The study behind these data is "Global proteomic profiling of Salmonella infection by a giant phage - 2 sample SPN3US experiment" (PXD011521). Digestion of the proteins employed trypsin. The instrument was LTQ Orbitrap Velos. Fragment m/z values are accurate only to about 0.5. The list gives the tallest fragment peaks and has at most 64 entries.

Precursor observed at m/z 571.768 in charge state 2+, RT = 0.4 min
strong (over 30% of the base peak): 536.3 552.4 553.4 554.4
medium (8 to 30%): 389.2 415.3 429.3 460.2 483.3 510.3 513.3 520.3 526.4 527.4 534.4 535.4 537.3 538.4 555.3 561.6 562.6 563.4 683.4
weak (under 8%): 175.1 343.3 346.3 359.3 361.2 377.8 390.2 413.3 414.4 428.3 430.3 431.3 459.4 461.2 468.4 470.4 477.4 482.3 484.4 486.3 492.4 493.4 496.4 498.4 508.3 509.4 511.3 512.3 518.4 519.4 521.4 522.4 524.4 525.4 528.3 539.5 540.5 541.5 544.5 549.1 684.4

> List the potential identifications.
[-17.0265]-QNYALSHNGR
Assignment confidence: 98%

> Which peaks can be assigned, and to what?
175.1 = y(1), 346.3 = y(3), 361.2 = a(3), 389.2 = b(3), 390.2 = b(3) 13C, 460.2 = b(4), 461.2 = b(4) 13C, 483.3 = y(4), 484.4 = y(4) 13C, 683.4 = y(6), 684.4 = y(6) 13C

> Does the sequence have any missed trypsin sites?
It has none.

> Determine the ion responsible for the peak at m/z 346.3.
m/z 346.3, ion y(3), the last 3 residues (NGR), charge 1+.

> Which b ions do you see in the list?
b3 and b4.

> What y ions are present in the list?
y1, y3, y4 and y6.